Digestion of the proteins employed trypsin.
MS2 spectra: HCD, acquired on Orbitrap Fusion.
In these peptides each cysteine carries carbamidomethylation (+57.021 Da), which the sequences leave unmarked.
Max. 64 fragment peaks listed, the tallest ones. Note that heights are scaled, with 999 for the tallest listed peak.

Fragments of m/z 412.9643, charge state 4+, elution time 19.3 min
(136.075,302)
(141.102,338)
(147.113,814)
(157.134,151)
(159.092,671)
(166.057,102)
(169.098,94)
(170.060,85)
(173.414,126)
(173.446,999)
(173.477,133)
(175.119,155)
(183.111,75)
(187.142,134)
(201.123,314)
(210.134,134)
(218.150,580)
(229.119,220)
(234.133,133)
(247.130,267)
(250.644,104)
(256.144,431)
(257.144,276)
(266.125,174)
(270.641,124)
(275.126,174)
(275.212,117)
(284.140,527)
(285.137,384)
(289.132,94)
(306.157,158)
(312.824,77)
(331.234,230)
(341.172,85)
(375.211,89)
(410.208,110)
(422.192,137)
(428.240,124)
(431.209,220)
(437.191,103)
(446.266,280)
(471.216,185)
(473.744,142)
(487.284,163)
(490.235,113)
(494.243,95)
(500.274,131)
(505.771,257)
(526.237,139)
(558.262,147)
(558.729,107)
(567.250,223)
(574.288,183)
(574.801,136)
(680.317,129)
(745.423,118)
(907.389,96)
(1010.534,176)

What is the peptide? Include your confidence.
APWFHHQNGKDIAK
Confidence in the match: 99%
Runners-up: none found

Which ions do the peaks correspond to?
147.113 [y_1], 218.150 [y_2], 331.234 [y_3], 446.266 [y_4], 745.423 [y_7], 1010.534 [y_9], 505.771 [y_9²⁺], 169.098 [b_2], 201.123 [y_2-NH3], 428.240 [y_8-H2O²⁺], 141.102 [a_2], 422.192 [FHH internal], 431.209 [PWF internal], 437.191 [HQNG internal], 471.216 [WFH internal], 159.092 [immonium W]

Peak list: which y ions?
y1, y2, y3, y4, y7 and y9.

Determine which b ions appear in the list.
b2.

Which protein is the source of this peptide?
glycerophosphodiester phosphodiesterase (glpQ, D5REY0), residues 168 to 181.

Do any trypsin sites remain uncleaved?
1, namely after K10.